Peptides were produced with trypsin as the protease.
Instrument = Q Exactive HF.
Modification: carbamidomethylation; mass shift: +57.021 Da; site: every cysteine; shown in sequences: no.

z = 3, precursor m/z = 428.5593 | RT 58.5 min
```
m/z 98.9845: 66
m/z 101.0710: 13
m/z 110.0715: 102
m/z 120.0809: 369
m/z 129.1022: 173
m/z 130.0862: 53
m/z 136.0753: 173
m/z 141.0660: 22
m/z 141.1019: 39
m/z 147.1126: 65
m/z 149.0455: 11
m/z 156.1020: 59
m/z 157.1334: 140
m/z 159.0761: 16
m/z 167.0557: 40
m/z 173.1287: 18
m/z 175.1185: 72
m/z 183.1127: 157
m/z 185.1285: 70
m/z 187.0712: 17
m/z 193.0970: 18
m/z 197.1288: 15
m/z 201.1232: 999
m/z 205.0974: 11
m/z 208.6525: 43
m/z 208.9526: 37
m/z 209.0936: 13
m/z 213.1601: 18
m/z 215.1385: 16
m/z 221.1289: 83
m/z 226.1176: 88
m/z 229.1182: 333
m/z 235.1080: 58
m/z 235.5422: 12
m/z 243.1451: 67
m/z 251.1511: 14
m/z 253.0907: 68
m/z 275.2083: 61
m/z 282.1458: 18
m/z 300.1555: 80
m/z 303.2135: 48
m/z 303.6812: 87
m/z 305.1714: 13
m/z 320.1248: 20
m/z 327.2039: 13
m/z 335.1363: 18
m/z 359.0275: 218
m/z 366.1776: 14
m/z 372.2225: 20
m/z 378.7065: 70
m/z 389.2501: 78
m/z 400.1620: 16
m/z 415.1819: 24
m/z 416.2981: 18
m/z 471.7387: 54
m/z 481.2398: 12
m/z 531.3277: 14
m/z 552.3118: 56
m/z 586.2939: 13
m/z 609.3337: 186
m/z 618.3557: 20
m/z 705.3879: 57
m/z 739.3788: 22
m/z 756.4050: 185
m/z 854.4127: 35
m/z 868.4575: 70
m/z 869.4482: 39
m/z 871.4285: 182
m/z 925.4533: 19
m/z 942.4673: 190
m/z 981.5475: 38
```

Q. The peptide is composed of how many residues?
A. A total of 11 residues.

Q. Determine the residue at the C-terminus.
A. Lysine (K).

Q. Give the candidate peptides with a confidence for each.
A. LDLADFGYNKK
Probability correct: 99%

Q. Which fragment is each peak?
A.
120.0809 → Imm-F
129.1022 → y1-H2O
130.0862 → y1-NH3
136.0753 → Imm-Y
147.1126 → y1
157.1334 → internal-LA-CO
159.0761 → internal-AD-CO
185.1285 → internal-LA
187.0712 → internal-AD
201.1232 → a2
205.0974 → internal-FG
229.1182 → b2
243.1451 → internal-NK
275.2083 → y2
300.1555 → internal-DLA
305.1714 → y5²⁺
320.1248 → internal-DFG
335.1363 → internal-GYN
372.2225 → y3-NH3
378.7065 → y6²⁺
389.2501 → y3
415.1819 → internal-DLAD
471.7387 → y8²⁺
552.3118 → y4
609.3337 → y5
739.3788 → y6-NH3
756.4050 → y6
854.4127 → y7-NH3
871.4285 → y7
925.4533 → y8-NH3
942.4673 → y8
Apparently also in the isolation window: DITFDHIYSSDLKR, charge 4, m/z 428.22; its peaks: y1 175.1185, y2 303.2135, y3 416.2981, y4 531.3277, y5 618.3557, y6 705.3879, y7 868.4575